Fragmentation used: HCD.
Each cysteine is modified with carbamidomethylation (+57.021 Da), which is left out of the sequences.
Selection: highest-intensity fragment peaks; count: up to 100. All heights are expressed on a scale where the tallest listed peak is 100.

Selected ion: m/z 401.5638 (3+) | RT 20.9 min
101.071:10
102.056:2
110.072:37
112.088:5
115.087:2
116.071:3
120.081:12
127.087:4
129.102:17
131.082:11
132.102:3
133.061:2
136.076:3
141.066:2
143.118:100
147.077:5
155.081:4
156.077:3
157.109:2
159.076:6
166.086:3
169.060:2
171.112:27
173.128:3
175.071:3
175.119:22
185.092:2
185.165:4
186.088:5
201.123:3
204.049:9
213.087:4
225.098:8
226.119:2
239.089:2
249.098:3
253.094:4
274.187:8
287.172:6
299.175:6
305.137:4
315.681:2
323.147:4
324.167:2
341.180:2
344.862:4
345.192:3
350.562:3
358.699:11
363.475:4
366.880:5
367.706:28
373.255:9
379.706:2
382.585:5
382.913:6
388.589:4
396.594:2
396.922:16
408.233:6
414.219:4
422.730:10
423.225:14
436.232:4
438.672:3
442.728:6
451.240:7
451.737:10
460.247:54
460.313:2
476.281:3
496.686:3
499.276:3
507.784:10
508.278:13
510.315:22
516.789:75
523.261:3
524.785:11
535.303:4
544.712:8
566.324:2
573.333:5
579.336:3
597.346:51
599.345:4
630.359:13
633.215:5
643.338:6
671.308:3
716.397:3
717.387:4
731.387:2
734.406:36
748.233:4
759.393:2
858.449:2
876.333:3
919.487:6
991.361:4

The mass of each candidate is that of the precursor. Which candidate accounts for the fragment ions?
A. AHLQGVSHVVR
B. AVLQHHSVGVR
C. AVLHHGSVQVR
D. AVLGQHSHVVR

Candidate D. Matching b and y ions: 7 for A, 7 for B, 7 for C and 13 for D.

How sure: confident
Matched peaks:
a2 143.118
y9^2 516.789
y8^2 460.247
y5 597.346
immonium H 110.072
y6 734.406
y6^2 367.706
b2 171.112
y4 510.315
y1 175.119
y7-NH3^2 423.225
y9-NH3^2 508.278
y6-H2O^2 358.699
immonium Q 101.071
y9-H2O^2 507.784
y7-H2O^2 422.730
y8-NH3^2 451.737
y3 373.255
y2 274.187
HS internal 225.098
y8-H2O^2 451.240
y8 919.487
y5^2 299.175
immonium R-NH3 112.088
GQ internal 186.088
y9^3 344.862
LGQH internal 436.232
GQH internal 323.147
y5-H2O 579.336
y6-H2O 716.397
y10^2 566.324
y1-H2O 157.109
SHV internal 324.167